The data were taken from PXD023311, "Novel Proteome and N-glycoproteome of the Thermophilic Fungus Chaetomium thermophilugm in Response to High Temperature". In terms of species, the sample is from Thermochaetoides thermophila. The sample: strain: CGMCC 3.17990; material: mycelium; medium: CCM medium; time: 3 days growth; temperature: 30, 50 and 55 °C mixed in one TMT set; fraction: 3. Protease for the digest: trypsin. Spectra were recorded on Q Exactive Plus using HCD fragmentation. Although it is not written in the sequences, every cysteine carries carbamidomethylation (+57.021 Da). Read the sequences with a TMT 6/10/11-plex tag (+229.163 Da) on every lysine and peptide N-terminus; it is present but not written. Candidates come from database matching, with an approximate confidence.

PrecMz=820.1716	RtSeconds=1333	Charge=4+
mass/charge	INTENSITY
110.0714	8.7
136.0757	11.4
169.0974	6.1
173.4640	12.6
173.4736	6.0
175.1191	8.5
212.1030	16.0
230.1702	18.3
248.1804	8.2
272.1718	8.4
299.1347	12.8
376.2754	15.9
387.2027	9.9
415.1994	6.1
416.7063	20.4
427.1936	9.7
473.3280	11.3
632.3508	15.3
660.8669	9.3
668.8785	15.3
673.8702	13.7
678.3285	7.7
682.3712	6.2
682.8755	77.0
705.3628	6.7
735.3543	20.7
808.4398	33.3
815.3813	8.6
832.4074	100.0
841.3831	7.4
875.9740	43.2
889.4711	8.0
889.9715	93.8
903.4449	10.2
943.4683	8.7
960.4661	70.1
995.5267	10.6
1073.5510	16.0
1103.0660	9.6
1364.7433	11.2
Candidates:
- TSTGESNKTPPGYPNSQIGAPGGFGQNR - highly likely, 90%
PTMs: only the fixed ones | Molecular formula: C135[13C]8H223N39[15N]2O47 | Error: +1.3 ppm | Taxon: Chaetomium thermophilum | Precursor neutral mass: 3276.657 Da
Explained peaks: 175.12 (y1) | 678.33 (y6) | 735.35 (y7) | 832.41 (y8) | 416.71 (y8++) | 903.44 (y9) | 960.47 (y10) | 1073.55 (y11) | 705.36 (b5) | 632.35 (b8++) | 1364.74 (b9) | 682.88 (b9++) | 808.44 (b12++) | 889.97 (b13++) | 995.53 (b15++) | 1103.07 (b17++) | 815.38 (y8-NH3) | 673.87 (b9-H2O++) | 169.10 (AP internal) | 212.10 (PN internal) | 299.13 (PNS internal) | 415.20 (PPGY internal) | 427.19 (PNSQ internal) | 136.08 (Imm-Y) | 230.17 (intact tag)